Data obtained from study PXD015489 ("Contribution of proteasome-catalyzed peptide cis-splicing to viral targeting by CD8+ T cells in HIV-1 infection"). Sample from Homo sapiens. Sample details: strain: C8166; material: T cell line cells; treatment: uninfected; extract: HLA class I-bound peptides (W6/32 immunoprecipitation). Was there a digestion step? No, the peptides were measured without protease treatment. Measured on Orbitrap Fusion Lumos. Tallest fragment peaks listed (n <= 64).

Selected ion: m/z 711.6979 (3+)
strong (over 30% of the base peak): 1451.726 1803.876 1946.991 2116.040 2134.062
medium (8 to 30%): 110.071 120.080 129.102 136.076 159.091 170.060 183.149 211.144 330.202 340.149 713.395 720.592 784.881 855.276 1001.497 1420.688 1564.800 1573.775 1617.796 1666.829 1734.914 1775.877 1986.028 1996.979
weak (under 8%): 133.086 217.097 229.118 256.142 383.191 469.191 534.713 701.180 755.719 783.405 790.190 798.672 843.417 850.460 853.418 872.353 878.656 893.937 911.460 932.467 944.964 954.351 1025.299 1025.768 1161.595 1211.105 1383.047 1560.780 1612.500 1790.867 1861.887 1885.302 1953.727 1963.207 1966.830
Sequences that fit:
* WPDGLLASDNTLHFVHPLT: high
PTMs: none
Chemical formula: C99H145N25O28
Precursor error: +1.3 ppm
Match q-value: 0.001
Observed mass: 2132.072 Da
Order not shown by the fragments: P2-D3, G4-L5, A7-L12, F14-V15, P17-T19
Ions assigned: 110.071 is H immonium, 120.080 is F immonium, 159.091 is W immonium, 183.149 is int. PL-CO, 211.144 is int. PL, 256.142 is a2, 330.202 is y3, 383.191 is int. PDGL, 713.395 is y6, 850.460 is y7, 893.937 is b16-NH3^2, 1161.595 is y10-NH3, 1420.688 is b13, 1451.726 is y13, 1564.800 is y14, 1666.829 is b15, 1734.914 is y16, 1775.877 is a16, 1803.876 is b16, 1946.991 is y18, 1996.979 is b18-NH3